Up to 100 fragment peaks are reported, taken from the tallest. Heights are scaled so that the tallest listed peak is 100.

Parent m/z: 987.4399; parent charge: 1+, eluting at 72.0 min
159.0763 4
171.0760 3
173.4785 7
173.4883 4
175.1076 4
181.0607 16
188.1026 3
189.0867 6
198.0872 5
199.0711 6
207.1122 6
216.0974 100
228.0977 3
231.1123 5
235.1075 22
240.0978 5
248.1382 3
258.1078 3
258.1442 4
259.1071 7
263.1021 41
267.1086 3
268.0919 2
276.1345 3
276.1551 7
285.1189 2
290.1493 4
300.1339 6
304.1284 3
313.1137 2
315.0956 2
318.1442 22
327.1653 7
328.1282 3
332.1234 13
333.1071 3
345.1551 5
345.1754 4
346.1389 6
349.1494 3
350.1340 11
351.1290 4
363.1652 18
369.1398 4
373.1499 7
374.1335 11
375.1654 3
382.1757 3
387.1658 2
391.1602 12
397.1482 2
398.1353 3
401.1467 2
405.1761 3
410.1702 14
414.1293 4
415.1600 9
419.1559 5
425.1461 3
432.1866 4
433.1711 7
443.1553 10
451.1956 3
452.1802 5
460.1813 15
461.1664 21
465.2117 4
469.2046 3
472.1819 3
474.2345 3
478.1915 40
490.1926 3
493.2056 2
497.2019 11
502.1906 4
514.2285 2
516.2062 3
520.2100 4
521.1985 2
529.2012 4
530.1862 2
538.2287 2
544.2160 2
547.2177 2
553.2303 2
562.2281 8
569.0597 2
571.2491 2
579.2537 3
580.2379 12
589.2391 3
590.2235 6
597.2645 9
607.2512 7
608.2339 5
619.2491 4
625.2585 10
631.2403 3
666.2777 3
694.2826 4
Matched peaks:
m/z 175.1076: y2
m/z 276.1551: y3
m/z 216.0974: b2
m/z 363.1652: b3
m/z 478.1915: b4
m/z 625.2585: b5
m/z 258.1442: y3-H2O
m/z 345.1754: y4-H2O
m/z 460.1813: b4-H2O
m/z 461.1664: b4-NH3
m/z 607.2512: b5-H2O
m/z 608.2339: b5-NH3
m/z 694.2826: b6-H2O
m/z 188.1026: a2
m/z 597.2645: a5
m/z 332.1234: int(DFS-H2O)
m/z 350.1340: int(DFS)
m/z 391.1602: int(QFD)
m/z 410.1702: int(FDF)
m/z 497.2019: int(FDFS)
m/z 538.2287: int(QFDF)
Peptide: SQFDFSTGV 0.99
Chemical formula: C44H62N10O16 | Calculated monoisotopic mass: 986.4345 Da | Matched intensity: 44% | Cleavages seen: 6 of 8 | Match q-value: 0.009 | Species: Homo sapiens | Precursor neutral mass: 986.433 Da | Residues the ladder does not order: S1-Q2, G8-V9

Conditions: Taxon: Homo sapiens. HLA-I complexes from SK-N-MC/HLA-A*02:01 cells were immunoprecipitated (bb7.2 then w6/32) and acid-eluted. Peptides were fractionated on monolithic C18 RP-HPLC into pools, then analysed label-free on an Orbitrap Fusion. No protease digestion was performed before the peptides were measured. These spectra were measured on Orbitrap Fusion.